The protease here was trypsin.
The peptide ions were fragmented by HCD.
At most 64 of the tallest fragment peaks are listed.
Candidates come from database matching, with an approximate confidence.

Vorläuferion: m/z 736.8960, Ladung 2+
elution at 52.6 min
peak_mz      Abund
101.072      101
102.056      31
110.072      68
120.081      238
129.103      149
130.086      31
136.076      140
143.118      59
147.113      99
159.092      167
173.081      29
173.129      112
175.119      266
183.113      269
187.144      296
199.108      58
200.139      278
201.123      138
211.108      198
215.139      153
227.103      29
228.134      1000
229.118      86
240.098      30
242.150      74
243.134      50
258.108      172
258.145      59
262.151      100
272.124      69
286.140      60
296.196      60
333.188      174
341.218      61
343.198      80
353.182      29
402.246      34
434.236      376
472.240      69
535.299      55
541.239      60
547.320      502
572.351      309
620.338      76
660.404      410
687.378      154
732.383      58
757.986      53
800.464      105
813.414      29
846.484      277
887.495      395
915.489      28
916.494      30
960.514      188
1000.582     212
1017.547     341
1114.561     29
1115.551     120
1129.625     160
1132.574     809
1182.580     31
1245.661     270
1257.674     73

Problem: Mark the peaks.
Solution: 175.119: y1 | 262.151: y2 | 333.188: y3 | 434.236: y4 | 547.320: y5 | 660.404: y6 | 846.484: y7 | 1017.547: y9 | 1132.574: y10 | 1245.661: y11 | 228.134: b2 | 341.218: b3 | 1114.561: y10-H2O | 1115.551: y10-NH3 | 211.108: b2-NH3 | 200.139: a2 | 187.144: LT-CO internal | 201.123: LN(deam)-CO internal | 215.139: LT internal | 229.118: LN(deam) internal | 286.140: LN(deam)G internal | 159.092: immonium W

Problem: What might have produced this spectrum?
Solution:
#1 LNLN(deam)GNWLLTASR	firm, 99%